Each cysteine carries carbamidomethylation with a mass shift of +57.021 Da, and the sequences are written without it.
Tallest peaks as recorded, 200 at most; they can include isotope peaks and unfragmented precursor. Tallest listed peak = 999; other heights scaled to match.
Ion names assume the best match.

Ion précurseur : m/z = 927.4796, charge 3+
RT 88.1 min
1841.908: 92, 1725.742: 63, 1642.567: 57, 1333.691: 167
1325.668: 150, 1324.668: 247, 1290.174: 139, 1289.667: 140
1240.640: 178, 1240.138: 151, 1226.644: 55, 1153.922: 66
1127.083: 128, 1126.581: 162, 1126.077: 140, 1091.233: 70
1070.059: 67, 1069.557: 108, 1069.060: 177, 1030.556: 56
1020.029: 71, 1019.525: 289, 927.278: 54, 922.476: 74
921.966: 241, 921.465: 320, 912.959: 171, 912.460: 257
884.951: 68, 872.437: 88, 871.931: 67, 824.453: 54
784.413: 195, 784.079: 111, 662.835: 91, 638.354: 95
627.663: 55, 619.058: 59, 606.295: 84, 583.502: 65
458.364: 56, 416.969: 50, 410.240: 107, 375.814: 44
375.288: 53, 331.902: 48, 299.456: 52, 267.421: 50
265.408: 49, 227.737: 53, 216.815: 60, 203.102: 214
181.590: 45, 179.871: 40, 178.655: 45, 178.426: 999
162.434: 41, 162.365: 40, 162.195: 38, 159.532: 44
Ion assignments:
* 203.102 = y2
* 606.295 = b10^2
* 1324.668 = b11
* 662.835 = b11^2
* 871.931 = b15^2
* 1841.908 = b16
* 921.465 = b16^2
* 1019.525 = b18^2
* 1069.060 = b19^2
* 1126.077 = b20^2
* 1240.138 = b22^2
* 1289.667 = b23^2
* 824.453 = y8-18
* 912.460 = b16-18^2
* 410.240 = int PVVN
* 638.354 = int PVVNVE
* 872.437 = b15^2 M+1
* 912.959 = b16-18^2 M+1
* 921.966 = b16^2 M+1
* 922.476 = b16^2 M+2
* 1020.029 = b18^2 M+1
* 1069.557 = b19^2 M+1
* 1070.059 = b19^2 M+2
* 1126.581 = b20^2 M+1
* 1127.083 = b20^2 M+2
* 1240.640 = b22^2 M+1
* 1290.174 = b23^2 M+1
* 1325.668 = b11 M+1
Possible sequences:
* SHDELPRTFQIPGYTVPVVNVEVSP, probability 0.90
Formula: C126H194N32O39; Share of listed intensity explained: 58%; Bonds covered: 9 of 24; Protein match: Apolipoprotein B-100 (APOB, P04114); Residues: 3238-3262; Protein's organism: Homo sapiens; Observed mass: 2779.417 Da; Termini: one end was not made by the enzyme; Order not shown by the fragments: S1-Q10, P12-T15, P17-V18, V21-E22, S24-P25

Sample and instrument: The sample comes from Homo sapiens. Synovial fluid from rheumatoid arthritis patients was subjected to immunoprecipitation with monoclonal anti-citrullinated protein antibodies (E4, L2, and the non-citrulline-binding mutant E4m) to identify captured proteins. Peptides were generated by digestion with trypsin. Spectra were recorded on Orbitrap Fusion Lumos using HCD fragmentation.